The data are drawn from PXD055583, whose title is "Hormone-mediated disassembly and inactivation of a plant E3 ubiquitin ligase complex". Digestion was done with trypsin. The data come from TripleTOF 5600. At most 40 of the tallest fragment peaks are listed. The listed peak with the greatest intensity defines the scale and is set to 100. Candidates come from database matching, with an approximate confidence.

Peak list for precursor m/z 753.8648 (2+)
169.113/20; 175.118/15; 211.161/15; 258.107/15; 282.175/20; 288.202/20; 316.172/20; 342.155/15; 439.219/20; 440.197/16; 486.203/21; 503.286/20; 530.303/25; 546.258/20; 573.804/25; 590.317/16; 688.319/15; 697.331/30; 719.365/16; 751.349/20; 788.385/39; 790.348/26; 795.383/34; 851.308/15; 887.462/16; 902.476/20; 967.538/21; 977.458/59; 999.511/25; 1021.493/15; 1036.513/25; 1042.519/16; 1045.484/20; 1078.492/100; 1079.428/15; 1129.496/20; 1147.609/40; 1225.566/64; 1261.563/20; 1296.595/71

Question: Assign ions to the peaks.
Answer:
mz,ion
503.29,y4
590.32,y5 +S
719.37,y6 +E
977.46,y8 +EE
1078.49,y9 +T
1225.57,y10 +F
1296.60,y11 +A
697.33,y12^2 +P
530.30,b5
788.39,b7 +EE
1261.56,b11
688.32,y12-18^2
546.26,PAFTE internal

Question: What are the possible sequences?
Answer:
#1 LPAFTEEESEQVK (confidence 90%)

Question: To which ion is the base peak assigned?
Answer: Ion: y9. m/z: 1078.492. Corresponds to the last 9 residues (TEEESEQVK), charge 1+.

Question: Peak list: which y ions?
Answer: y4, y5, y6, y8, y9, y10, y11 and y12.

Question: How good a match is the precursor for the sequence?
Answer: The error is -6.6 ppm relative to the theoretical m/z of 753.8698.